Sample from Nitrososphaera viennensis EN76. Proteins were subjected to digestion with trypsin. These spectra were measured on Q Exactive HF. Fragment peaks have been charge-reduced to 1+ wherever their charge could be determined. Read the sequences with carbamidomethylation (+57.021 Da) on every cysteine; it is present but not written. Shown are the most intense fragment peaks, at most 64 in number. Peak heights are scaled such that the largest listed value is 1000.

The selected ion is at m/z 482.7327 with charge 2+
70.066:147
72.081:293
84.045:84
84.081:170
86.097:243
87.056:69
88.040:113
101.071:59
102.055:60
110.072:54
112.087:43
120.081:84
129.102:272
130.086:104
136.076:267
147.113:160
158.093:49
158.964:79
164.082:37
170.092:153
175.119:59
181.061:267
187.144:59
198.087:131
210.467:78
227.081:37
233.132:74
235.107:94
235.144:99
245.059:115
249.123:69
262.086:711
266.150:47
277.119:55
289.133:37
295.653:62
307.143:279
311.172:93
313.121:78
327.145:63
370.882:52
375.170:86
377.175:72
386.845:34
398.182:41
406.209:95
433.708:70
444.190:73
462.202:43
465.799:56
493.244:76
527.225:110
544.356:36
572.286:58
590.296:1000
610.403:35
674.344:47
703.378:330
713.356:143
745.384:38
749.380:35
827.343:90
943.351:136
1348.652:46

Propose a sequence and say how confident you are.
NM[Oxidation]LPSVCK (very high)

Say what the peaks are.
  70.07 immonium P
  72.08 immonium V
  84.08 immonium K-17
  86.10 immonium L/I
  87.06 a1
  129.10 y1-18
  130.09 y1-17
  147.11 y1
  198.09 b2-64
  245.06 b2-17
  262.09 b2
  289.13 y2-18
  295.65 y5^2
  307.14 y2
  311.17 b3-64
  375.17 b3
  406.21 y3
  444.19 PSVC internal
  493.24 y4
  572.29 y5-18
  590.30 y5
  703.38 y6

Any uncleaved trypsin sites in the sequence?
None present.

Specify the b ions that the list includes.
b2 and b3.

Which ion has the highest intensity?
The peak at m/z 590.296 belongs to y5, i.e. the last 5 residues (PSVCK), charge 1+.